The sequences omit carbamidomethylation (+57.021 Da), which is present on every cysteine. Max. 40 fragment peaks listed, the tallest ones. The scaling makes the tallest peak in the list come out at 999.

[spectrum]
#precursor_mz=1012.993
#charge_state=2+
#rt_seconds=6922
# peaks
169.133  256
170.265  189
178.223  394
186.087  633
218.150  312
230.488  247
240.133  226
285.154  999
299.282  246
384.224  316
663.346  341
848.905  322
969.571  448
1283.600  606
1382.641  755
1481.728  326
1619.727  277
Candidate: ANVVCVVYDVSEEATIEK [high]
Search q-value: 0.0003
From protein: Mitochondrial Rho GTPase 2 (RHOT2, Q8IXI1)
Location: 75-92
Taxon: Homo sapiens
Neutral mass: 2023.971 Da
Residues the ladder does not order: A1-N2, Y8-K18
Annotation: 186.087 is b2; 285.154 is b3; 384.224 is b4; 1283.600 is y11; 1382.641 is y12; 1481.728 is y13; 1619.727 is b15-NH3

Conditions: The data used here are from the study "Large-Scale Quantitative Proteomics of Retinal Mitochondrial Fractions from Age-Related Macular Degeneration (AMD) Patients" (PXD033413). The analysed material came from Homo sapiens. The sample: material: retinal pigment epithelium, organelle-enriched fraction; clinical group: early AMD (Minnesota Grading System stage 2). Cleaved with trypsin. The instrument in this experiment was Orbitrap Fusion Lumos.